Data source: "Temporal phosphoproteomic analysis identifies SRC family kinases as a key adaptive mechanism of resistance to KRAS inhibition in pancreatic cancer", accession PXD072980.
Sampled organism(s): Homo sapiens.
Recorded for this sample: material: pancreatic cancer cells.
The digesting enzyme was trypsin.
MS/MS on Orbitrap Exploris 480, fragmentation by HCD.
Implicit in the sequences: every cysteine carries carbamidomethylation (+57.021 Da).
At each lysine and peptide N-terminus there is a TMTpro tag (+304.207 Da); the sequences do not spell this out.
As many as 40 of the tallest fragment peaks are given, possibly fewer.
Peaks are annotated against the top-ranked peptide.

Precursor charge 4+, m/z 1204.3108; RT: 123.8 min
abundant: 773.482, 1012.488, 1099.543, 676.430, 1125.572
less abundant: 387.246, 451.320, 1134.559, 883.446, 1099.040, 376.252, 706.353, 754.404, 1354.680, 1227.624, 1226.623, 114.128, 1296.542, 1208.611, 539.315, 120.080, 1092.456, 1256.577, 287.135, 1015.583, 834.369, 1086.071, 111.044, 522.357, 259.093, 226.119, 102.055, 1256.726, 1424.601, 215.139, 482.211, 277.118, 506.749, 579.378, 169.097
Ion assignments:
mz,ion
451.320,y1 +K
579.378,y2 +Q
676.430,y3 +P
773.482,y4 +P
387.246,y4^2
1015.583,y6 +NQ
1256.726,y8 +LQ
1099.040,y15^2
1134.559,y16^2 +A
376.252,b1 +A
539.315,b2 +Y
754.404,b4 +SQ
883.446,b5 +E
1012.488,b6 +E
1125.572,b7 +I
1226.623,b8 +T
1354.680,b9 +Q
1208.611,b8-18
169.097,internal AP
215.139,internal IT
226.119,internal QP
259.093,internal EE
277.118,internal FE
287.135,internal TQG
102.055,Imm-E
120.080,Imm-F
1099.543,y15^2 isotope
1227.624,b8 isotope
First choice: AYSQEEITQGFEETGDTLY[+79.9663]APY[+79.9663]STHFQLQNQPPQK [toss-up, 55%]; else AYSQEEITQGFEETGDT[+79.9663]LYAPY[+79.9663]STHFQLQNQPPQK [long shot, 10%]; else AYSQEEITQGFEET[+79.9663]GDTLYAPY[+79.9663]STHFQLQNQPPQK [long shot, 10%]